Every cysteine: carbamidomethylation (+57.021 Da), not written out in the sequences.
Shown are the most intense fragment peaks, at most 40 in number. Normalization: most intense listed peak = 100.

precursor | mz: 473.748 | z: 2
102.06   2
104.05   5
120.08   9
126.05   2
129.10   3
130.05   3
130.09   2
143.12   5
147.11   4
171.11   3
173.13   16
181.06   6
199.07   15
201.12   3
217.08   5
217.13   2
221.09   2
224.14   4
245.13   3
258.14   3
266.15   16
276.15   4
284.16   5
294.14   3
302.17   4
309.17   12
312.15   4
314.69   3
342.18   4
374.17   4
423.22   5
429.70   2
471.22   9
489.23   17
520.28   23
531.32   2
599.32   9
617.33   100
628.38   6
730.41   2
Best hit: [Acetyl]-SSLPPFEK, 0.99
Mods: acetylation on the N-terminus
Monoisotopic mass: 945.4807 Da
Explained intensity: 75%
Cleavages seen: 7 of 7
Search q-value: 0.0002
Observed mass: 945.481 Da
Peak identities: 147.11 is y1+, 276.15 is y2+, 423.22 is y3+, 520.28 is y4+, 617.33 is y5+, 309.17 is y5++, 730.41 is y6+, 130.05 is b1+, 217.08 is b2+, 129.10 is y1-H2O+, 130.09 is y1-NH3+, 258.14 is y2-H2O+, 599.32 is y5-H2O+, 199.07 is b2-H2O+, 312.15 is b3-H2O+, 102.06 is a1+, 302.17 is a3+, 173.13 is int. SL-CO, 201.12 is int. SL, 217.13 is int. PF-CO, 245.13 is int. PF, 342.18 is int. PPF, 374.17 is int. PFE, 471.22 is int. PPFE, 120.08 is imm. F

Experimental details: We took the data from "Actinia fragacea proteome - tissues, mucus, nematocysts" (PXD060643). Sample from Actinia fragacea. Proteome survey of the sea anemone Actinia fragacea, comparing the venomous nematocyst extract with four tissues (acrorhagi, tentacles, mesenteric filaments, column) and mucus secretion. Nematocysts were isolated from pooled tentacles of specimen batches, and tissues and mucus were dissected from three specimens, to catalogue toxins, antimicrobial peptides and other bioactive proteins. Digestion: trypsin. Data acquired on Q Exactive HF.